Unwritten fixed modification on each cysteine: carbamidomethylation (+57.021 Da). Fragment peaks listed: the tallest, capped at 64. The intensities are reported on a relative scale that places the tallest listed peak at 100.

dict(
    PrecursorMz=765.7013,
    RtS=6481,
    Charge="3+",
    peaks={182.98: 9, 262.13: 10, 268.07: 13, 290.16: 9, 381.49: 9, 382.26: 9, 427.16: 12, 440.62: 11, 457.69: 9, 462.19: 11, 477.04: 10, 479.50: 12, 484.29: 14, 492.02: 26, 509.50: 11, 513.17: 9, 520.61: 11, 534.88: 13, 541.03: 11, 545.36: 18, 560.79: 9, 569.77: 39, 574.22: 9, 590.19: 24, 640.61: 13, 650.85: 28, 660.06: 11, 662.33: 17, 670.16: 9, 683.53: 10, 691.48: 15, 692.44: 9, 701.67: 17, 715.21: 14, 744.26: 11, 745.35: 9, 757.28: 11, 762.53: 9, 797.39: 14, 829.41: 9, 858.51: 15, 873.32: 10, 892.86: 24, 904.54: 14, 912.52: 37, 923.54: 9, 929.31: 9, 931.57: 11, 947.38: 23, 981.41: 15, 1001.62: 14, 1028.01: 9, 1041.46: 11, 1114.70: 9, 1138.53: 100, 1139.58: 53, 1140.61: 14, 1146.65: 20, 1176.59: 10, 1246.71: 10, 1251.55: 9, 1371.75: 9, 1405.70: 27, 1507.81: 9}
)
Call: QNAYIATQGPLPETMGDFWR
How sure: 90%
Modified residues: none
Elemental formula: C103H151N27O31S
Calculated mass: 2294.0790 Da
Matched intensity: 37%
Bonds covered: 9 of 19
Stretches of unproven order: Q1-Y4, A6-T7, T14-R20
Fragment annotation: 1138.53 is y9 | 1139.58 is y9 13C | 569.77 is y9^2 | 912.52 is y7 | 1405.70 is y12 | 590.19 is b5 | 947.38 is b9 | 662.33 is y5-H2O | 1041.46 is y8 | 477.04 is b4 | 683.53 is b13-H2O^2 | 762.53 is b7 | 1251.55 is y10

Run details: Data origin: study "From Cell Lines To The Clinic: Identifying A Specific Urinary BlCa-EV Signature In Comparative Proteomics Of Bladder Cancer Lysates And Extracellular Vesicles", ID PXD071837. Organism(s): Homo sapiens. Digested with trypsin. The mass spectrometer used was Orbitrap Eclipse, with HCD as the fragmentation method. Fragment tolerance: 0.5 m/z.